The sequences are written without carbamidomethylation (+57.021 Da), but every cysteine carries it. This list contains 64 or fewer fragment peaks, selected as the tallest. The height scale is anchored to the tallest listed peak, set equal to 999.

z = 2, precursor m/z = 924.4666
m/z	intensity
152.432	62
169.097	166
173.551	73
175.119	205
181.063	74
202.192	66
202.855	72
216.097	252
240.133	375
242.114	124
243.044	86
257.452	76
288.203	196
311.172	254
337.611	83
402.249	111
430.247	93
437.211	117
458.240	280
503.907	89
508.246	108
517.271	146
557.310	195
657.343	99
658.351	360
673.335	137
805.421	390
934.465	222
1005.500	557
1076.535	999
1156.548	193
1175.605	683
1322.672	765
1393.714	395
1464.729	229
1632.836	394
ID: SQPAAAFVAAEFP[Oxidation]GAELR, probability 70%
Observed mass: 1846.919 Da
Peak annotations:
169.097 internal PA
175.119 y1
216.097 b2
240.133 internal PAA
242.114 internal P[Oxidation]GA
288.203 y2
311.172 internal PAAA
437.211 b5-18
458.240 internal PAAAF
508.246 b6-18
557.310 internal PAAAFV
658.351 y6
673.335 b7
805.421 y7
934.465 y8
1005.500 y9
1076.535 y10
1175.605 y11
1322.672 y12
1393.714 y13
1632.836 y16

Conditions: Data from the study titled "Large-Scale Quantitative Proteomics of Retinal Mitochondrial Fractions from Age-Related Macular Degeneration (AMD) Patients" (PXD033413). Species sampled: Homo sapiens. Conditions of this sample: material: retinal pigment epithelium, organelle-enriched fraction; clinical group: no AMD (Minnesota Grading System stage 1). Proteolysis was carried out with trypsin. Data acquired on Orbitrap Fusion Lumos.